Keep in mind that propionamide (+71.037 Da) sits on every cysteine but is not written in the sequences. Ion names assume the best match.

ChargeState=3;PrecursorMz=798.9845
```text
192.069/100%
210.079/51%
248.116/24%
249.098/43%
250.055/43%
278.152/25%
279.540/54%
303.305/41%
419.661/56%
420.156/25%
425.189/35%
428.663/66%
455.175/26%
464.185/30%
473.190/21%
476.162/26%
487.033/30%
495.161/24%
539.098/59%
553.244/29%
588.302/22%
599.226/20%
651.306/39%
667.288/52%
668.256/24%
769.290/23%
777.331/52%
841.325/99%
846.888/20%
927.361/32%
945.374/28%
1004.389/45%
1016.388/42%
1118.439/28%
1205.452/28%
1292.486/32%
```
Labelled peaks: y2 +MK (278.152), y3 +M[+15.9949] (425.189), y4 +Q (553.244), y5 +N (667.288), y6 +C (841.325), y7 +Y (1004.389), y8 +N (1118.439), y9 +S (1205.452), y10 +S (1292.486), b5 (599.226), b9 (945.374), b9²⁺ (473.190), y6-CH4SO (777.331), b2-H2O (248.116), b2-NH3 (249.098), b4-NH3 (495.161), b6-H2O (668.256), b7-H2O (769.290), b8-H2O²⁺ (428.663), b9-H2O (927.361), b9-H2O²⁺ (464.185)
Call: QHMDSSTSAASSSNYCNQM[+15.9949]MK
How sure: 90%
Lower-ranked matches: QHMDSSTSAASSSNYCNQMM[+15.9949]K, probability 10%
The peaks do not settle the modification site.
PTMs: oxidation on M19
Calculated mass: 2393.9345 Da
Error: -1.2 ppm
Bonds covered: 11 of 20
Protein: Ribonuclease pancreatic (RNASE1, P61823)
Measured neutral mass: 2393.932 Da

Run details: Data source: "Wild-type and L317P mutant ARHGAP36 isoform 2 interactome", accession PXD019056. The biological source of the sample is Mus musculus. Sample conditions: strain: NIH-3T3; material: fibroblast cells; treatment: retroviral transduction of ARHGAP36-LAP; time: 24 hours after transduction; medium: DMEM with 10% calf serum; extract: LAP tandem affinity purification (anti-GFP and S-protein beads), on-bead digest. Cleaved with trypsin.